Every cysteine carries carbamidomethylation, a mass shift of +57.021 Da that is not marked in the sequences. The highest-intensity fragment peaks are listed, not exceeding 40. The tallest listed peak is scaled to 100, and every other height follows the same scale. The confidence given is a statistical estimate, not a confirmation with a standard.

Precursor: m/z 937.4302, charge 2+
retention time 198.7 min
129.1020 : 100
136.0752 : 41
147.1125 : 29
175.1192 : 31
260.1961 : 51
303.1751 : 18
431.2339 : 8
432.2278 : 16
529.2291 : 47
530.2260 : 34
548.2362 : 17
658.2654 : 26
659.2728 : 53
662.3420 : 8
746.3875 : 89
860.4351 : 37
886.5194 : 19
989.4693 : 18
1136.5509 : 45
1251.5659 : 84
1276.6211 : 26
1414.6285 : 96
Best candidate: MGSALYDFENPFAQQR, 99%
Calculated mass: 1872.8465 Da
Cleavages seen: 9 of 15
Protein match: HD domain protein (PP_2524, Q88JX3)
Protein positions: 149-164
Neutral mass: 1872.846 Da
Residues whose order the peaks leave open: M1-L5, P11-A13
Ions assigned: y1 (175.1192) | y2 (303.1751) | y3 (431.2339) | y6 (746.3875) | y7 (860.4351) | y8 (989.4693) | y9 (1136.5509) | y10 (1251.5659) | y11 (1414.6285) | imm Y (136.0752)

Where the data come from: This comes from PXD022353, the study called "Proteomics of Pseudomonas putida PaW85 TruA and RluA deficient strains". Taxon: Pseudomonas putida KT2440. Sample details: strain: PaW85 (KT2440 isogenic); material: whole cells; genotype: truA deletion; medium: M9 glucose + casamino acids; time: mid-log phase. Protein cleavage by trypsin. What were the spectra measured on? LTQ Orbitrap XL.